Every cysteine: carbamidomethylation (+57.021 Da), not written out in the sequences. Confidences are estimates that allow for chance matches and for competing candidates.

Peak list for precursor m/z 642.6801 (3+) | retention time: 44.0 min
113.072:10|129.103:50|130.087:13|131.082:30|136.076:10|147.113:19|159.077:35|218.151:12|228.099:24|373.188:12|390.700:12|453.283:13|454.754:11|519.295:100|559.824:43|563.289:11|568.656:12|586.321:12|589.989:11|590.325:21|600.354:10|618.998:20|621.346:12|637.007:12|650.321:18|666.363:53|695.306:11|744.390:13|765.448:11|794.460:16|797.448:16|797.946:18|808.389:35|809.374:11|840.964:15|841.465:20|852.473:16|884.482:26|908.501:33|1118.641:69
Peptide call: ASSSSM(ox)KIPLNKFPGFAK
Confidence: 0.99
Modifications: oxidation on M6
Calculated monoisotopic mass: 1925.0081 Da
Precursor mass error: +5.4 ppm
Cleavages seen: 12 of 17
Taxon: Homo sapiens
Measured neutral mass: 1925.018 Da
Order not fixed by the main ion series: S5-K7, P9-L10, P14-F16
Identified fragments: 129.103 (y1-18) | 130.087 (y1-17) | 131.082 (a2) | 147.113 (y1) | 159.077 (b2) | 218.151 (y2) | 228.099 (b3-18) | 373.188 (PGFA internal) | 453.283 (PLNK internal) | 454.754 (y8^2+) | 519.295 (y5) | 559.824 (y10^2+) | 589.989 (y16^3+) | 590.325 (y16^3+ isotope) | 600.354 (PLNKF internal) | 618.998 (y17^3+) | 621.346 (precursor-64^3+) | 637.007 (precursor-17^3+) | 666.363 (y6) | 695.306 (b7) | 744.390 (b14-17^2+) | 765.448 (y14-64^2+) | 794.460 (y7) | 797.448 (y14^2+) | 797.946 (y14^2+ isotope) | 808.389 (b8) | 840.964 (y15^2+) | 841.465 (y15^2+ isotope) | 884.482 (y16^2+) | 908.501 (y8) | 1118.641 (y10)

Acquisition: Source organism: Homo sapiens. Enzyme used for proteolysis: trypsin. Fragmentation: HCD.